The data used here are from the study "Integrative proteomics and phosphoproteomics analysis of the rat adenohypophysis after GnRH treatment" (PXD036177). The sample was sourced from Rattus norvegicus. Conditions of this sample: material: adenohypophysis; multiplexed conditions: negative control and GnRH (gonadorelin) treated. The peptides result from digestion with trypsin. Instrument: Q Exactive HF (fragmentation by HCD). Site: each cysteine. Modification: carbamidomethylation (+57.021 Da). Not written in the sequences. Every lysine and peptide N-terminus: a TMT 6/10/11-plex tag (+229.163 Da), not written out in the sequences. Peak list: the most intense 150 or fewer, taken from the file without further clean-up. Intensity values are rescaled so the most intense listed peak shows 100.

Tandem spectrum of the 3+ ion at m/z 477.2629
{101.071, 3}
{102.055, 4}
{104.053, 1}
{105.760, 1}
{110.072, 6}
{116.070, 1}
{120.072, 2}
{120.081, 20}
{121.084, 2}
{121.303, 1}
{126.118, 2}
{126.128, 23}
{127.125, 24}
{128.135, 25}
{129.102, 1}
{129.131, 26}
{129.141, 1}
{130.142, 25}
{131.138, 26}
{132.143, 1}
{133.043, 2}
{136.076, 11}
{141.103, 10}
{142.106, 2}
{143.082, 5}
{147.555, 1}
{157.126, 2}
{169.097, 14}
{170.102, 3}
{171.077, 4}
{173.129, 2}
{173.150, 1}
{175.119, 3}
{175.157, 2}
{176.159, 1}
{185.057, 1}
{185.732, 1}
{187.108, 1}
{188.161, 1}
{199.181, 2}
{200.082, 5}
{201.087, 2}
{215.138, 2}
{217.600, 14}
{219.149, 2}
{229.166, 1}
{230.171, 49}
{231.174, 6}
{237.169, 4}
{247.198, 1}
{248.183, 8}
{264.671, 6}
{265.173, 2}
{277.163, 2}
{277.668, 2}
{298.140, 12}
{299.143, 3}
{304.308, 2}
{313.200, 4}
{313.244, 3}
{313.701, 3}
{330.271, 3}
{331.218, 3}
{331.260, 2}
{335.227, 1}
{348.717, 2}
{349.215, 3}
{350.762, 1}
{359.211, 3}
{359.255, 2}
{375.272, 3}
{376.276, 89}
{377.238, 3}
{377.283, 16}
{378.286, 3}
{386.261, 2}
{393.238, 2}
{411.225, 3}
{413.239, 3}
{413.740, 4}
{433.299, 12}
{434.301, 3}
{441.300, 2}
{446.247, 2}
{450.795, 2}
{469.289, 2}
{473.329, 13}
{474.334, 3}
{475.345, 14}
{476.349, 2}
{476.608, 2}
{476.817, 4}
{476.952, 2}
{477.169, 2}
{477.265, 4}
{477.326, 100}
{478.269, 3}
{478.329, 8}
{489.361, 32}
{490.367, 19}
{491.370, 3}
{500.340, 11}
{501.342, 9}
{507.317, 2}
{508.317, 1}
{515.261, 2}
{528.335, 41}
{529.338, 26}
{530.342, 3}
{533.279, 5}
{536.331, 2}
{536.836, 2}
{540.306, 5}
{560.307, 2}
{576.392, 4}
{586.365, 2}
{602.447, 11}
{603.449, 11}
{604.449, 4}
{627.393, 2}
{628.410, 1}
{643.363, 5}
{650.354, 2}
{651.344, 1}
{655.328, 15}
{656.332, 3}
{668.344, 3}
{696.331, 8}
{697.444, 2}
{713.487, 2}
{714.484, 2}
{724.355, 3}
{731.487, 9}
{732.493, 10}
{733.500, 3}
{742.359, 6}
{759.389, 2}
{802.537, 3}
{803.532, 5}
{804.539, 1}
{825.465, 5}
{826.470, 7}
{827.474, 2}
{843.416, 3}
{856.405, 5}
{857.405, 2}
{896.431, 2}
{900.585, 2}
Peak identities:
y1 376.276
y2 473.329
y2++ 237.169
b1 331.218
b2 446.247
b3 533.279
b5 843.416
y1-NH3 359.255
y4-NH3++ 359.211
b3-H2O 515.261
p+++ 477.265
Imm-F 120.081
Imm-Y 136.076
tag ion 230.171
reporter 126.118
reporter 126.128
reporter 127.125
reporter 128.135
reporter 129.131
reporter 129.141
reporter 130.142
reporter 131.138
Imm-F isotope 121.084
reporter isotope 132.143
tag ion isotope 231.174
y1 isotope 377.283
y1 2nd isotope 378.286
y2 isotope 474.334
Top hit: TDSYFNPK [99%]
PTMs: only the fixed ones
Molecular formula: C60[13C]8H102N12[15N]2O19
Calculated mass: 1428.7655 Da
Error: +1.0 ppm
Explained intensity: 38%
Bond coverage: 6 of 7
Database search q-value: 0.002
Protein match: tRNA (guanine(27)-N(2))-dimethyltransferase (Trmt1l, Q496Z9)
Position in protein: 241-248
Taxon: Rattus norvegicus
Neutral mass: 1428.767 Da
Order not fixed by the main ion series: Y4-F5